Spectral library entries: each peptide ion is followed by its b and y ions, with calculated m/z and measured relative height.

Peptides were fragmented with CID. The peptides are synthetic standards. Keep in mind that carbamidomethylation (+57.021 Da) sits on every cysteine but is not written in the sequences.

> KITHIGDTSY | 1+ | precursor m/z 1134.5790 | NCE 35
343.234 9 b3
370.161 3 y3
480.293 217 b4
485.188 3 y4
542.209 6 y5
593.377 690 b5
650.398 113 b6
655.293 125 y6
765.425 999 b7
792.352 547 y7
866.473 546 b8
893.400 676 y8
953.505 684 b9
1006.484 210 y9

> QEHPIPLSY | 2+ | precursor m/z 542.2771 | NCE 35
182.081 187 y1
258.108 6 b2
269.113 392 y2
303.156 1 b5++
351.682 3 b6++
382.197 14 y3
395.167 57 b3
408.224 31 b7++
413.727 1 y7++
451.740 447 b8++
479.250 999 y4
492.220 3 b4
592.334 5 y5
605.304 836 b5
689.387 41 y6
702.357 24 b6
815.441 497 b7
826.446 11 y7
902.473 294 b8

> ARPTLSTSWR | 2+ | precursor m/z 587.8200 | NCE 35
175.119 41 y1
228.146 149 b2
270.169 6 b5++
313.685 8 b6++
325.198 8 b3
361.198 20 y2
364.208 1 b7++
375.201 13 y6++
407.725 5 b8++
426.246 14 b4
448.230 25 y3
474.251 196 y8++
500.764 12 b9++
539.330 46 b5
549.278 31 y4
552.301 47 y9++
626.362 21 b6
636.310 75 y5
727.410 41 b7
749.394 80 y6
814.442 103 b8
850.442 56 y7
947.495 999 y8
1000.521 136 b9

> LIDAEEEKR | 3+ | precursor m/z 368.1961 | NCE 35
175.119 3 y1
216.632 9 y3++
227.175 142 b2
281.153 5 y4++
303.214 16 y2
342.202 9 b3
345.674 10 y5++
381.193 54 y6++
413.239 1 b4
432.257 3 y3
438.707 999 y7++
495.249 154 y8++
542.282 2 b5
561.299 4 y4
671.325 2 b6
690.342 1 y5
761.379 1 y6
800.367 1 b7
876.406 1 y7

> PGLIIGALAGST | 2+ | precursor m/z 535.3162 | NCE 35
155.081 3 b2
207.098 41 y2
264.119 58 y3
268.166 59 b3
335.156 420 y4
381.250 421 b4
448.240 816 y5
494.334 667 b5
519.277 95 y6
551.355 57 b6
576.299 540 y7
622.392 973 b7
689.383 582 y8
735.476 999 b8
802.467 91 y9
806.513 413 b9
863.535 63 b10
915.551 5 y10
950.567 162 b11